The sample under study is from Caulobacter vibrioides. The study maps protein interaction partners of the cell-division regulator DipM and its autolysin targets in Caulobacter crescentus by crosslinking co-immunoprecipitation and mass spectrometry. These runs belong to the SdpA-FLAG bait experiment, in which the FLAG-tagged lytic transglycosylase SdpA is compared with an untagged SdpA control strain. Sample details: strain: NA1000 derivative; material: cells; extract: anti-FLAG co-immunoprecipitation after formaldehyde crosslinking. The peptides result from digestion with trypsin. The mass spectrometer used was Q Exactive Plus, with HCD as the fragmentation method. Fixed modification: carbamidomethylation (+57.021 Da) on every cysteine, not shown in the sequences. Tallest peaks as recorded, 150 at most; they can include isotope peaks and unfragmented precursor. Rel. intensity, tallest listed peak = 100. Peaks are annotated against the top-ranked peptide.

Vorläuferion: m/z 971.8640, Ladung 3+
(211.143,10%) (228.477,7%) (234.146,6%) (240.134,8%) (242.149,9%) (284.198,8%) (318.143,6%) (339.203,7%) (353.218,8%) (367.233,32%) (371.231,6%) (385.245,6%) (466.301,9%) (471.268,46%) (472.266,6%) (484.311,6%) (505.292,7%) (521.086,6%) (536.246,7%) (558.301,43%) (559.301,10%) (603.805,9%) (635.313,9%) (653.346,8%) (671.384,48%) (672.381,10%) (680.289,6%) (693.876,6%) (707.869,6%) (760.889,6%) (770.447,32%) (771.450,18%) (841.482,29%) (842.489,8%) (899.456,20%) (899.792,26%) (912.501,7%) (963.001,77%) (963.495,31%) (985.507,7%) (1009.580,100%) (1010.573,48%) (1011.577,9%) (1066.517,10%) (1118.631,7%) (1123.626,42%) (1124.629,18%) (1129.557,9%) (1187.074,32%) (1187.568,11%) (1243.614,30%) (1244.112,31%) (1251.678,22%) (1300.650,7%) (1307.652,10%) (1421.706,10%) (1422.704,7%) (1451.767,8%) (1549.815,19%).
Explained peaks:
| m/z | ion |
|---|---|
| 471.268 | y4 |
| 558.301 | y5 |
| 671.384 | y6 |
| 770.447 | y7 |
| 841.482 | y8 |
| 1009.580 | y10 |
| 505.292 | y10++ |
| 1123.626 | y11 |
| 1251.678 | y12 |
| 284.198 | b3 |
| 385.245 | b4 |
| 484.311 | b5 |
| 1118.631 | b11 |
| 1549.815 | b16 |
| 367.233 | b4-H2O |
| 466.301 | b5-H2O |
| 240.134 | int(PAA) |
| 242.149 | int(LQ) |
| 339.203 | int(PAAV) |
| 371.231 | int(TGVL) |
| 536.246 | int(PSDHV) |
| 635.313 | int(PSDHVV) |
| 559.301 | y5 isotope |
| 672.381 | y6 isotope |
| 771.450 | y7 isotope |
| 842.489 | y8 isotope |
| 1124.629 | y11 isotope |
Candidates: {"VALTVPSDHVVSSTGVLQNPAAVLSPAQR": "90%"}
PTMs: none
Molecular formula: C127H213N37O41
Precursor mass error: -0.6 ppm
Protein match: Membrane alanine aminopeptidase (CCNA_01202, A0A0H3C5Y0)
Measured neutral mass: 2912.570 Da